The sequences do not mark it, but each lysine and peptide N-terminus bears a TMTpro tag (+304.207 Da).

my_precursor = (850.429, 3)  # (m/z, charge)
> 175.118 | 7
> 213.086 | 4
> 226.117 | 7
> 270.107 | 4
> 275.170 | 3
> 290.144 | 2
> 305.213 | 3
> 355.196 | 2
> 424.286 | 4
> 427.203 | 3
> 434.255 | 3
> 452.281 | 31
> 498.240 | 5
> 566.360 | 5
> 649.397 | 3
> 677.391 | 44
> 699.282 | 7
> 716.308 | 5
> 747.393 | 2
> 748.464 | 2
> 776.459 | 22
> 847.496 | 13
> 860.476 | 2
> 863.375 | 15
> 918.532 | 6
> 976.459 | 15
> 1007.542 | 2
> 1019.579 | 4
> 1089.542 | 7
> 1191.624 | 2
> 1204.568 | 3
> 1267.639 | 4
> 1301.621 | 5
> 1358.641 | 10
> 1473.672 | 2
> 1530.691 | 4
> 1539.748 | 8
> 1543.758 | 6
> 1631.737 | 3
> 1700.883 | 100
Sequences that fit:
1. FPQVAATGDGPDIIFW(+31.99)AHDR - 0.90
Formula: C110[13C]7H170N28[15N]2O34 | Bond coverage: 18 of 19 | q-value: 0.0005 | Neutral mass: 2548.265 Da | Order not fixed by the main ion series: P2-Q3
Fragment matches:
y_1: 175.118
internal PD: 213.086
internal PQ: 226.117
internal DGP: 270.107
y_2: 290.144
tag ion: 305.213
a_1: 424.286
y_3: 427.203
b_1: 452.281
y_4: 498.240
a_3: 649.397
b_3: 677.391
y_5-NH3: 699.282
y_5: 716.308
a_4: 748.464
b_4: 776.459
b_5: 847.496
y_6: 863.375
b_6: 918.532
y_7: 976.459
b_7: 1019.579
y_8: 1089.542
b_9: 1191.624
y_9: 1204.568
y_10: 1301.621
y_11: 1358.641
y_12: 1473.672
y_13: 1530.691
y_14: 1631.737

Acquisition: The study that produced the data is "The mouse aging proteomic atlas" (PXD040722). Origin (species): Mus musculus. Experimental condition: strain: C57BL/6J; genotype: wild type; mixed in run: ages 6, 15, 24 and 30 months. Protease used: trypsin. Instrument = Orbitrap Fusion Lumos.